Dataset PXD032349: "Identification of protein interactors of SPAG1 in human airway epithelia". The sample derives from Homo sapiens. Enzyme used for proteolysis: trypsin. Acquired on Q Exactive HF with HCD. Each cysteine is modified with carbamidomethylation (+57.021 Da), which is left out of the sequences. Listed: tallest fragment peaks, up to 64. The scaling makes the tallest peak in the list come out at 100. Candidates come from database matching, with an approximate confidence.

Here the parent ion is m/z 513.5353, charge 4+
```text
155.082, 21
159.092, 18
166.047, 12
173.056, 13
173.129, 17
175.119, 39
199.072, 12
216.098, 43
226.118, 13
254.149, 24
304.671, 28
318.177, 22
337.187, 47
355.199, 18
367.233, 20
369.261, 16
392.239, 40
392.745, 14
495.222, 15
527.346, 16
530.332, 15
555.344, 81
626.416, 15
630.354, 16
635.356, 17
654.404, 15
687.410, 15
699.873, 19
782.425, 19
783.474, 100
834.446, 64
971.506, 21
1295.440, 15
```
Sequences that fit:
1. RLVWVPSELHGFEAAALR, 90%
PTMs: none
Monoisotopic mass: 2050.1112 Da
Mass error: +0.4 ppm
Explained intensity: 37%
Protein: Myosin-14 (MYH14, Q7Z406)
Residues: 54-71
Assignments:
| m/z | ion |
|---|---|
| 175.12 | y1 |
| 630.35 | y6 |
| 834.45 | y8 |
| 971.51 | y9 |
| 369.26 | b3 |
| 555.34 | b4 |
| 654.40 | b5 |
| 367.23 | b6-H2O^2 |
| 527.35 | a4 |
| 626.42 | a5 |
| 159.09 | imm. W |